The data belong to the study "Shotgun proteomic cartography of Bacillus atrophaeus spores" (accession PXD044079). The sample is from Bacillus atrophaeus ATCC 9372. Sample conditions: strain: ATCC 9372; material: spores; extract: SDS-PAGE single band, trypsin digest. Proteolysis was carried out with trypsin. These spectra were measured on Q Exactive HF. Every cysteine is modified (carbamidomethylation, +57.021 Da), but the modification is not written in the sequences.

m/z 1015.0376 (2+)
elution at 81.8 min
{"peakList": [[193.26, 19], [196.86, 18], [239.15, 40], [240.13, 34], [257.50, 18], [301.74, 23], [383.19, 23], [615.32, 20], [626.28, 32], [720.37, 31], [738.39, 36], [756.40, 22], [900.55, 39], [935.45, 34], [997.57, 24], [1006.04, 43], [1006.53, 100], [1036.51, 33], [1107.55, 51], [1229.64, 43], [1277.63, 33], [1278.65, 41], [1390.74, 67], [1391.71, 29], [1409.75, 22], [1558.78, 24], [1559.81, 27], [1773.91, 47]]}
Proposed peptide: QKPDAVLGLATGGTPEGVYR
Match confidence: probable
Other candidates: n/a
PTMs: none
Elemental formula: C89H145N25O29
Calculated monoisotopic mass: 2028.0640 Da
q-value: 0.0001
Protein match: Glucosamine-6-phosphate deaminase (nagB, A0ABM5M1L5)
Precursor neutral mass: 2028.061 Da
Annotation: [(720.37, "y6"), (935.45, "y9"), (1036.51, "y10"), (1107.55, "y11"), (1277.63, "y13"), (1390.74, "y14"), (239.15, "b2-H2O"), (240.13, "b2-NH3"), (1006.04, "precursor-H2O++"), (1006.53, "precursor-NH3++"), (383.19, "internal PDAV")]